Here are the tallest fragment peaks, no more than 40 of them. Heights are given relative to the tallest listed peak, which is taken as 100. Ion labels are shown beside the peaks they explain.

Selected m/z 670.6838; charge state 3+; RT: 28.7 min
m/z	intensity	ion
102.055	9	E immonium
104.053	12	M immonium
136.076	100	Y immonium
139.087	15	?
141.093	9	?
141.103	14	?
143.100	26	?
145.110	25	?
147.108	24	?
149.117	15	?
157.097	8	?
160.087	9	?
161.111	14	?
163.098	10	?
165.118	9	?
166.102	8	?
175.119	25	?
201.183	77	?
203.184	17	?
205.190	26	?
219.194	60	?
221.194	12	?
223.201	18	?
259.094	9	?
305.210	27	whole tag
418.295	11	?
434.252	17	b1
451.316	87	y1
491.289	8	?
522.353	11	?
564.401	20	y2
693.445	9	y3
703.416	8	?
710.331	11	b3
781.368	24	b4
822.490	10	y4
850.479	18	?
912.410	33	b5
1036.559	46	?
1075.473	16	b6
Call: (+304.21)-EM(+15.99)EAMYIEELK(+304.21)
Match confidence: 99%
Molecular formula: C74[13C]14H144N18[15N]2O28S2 | Calculated monoisotopic mass: 2009.0311 Da | Cleavages seen: 9 of 10 | Measured neutral mass: 2009.030 Da | Residues the ladder does not order: M2-E3

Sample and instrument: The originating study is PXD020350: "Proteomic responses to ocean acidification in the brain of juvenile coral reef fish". The sample is from Acanthochromis polyacanthus. Recorded for this sample: material: whole brain; time: juvenile, 5 weeks old; extract: protein, tryptic peptides, SCX fractionated; mixed channels: control and elevated CO2 (short-term, long-term, inter-generational) for sensitive and tolerant parental phenotypes. Digest: trypsin. Run on Q Exactive HF.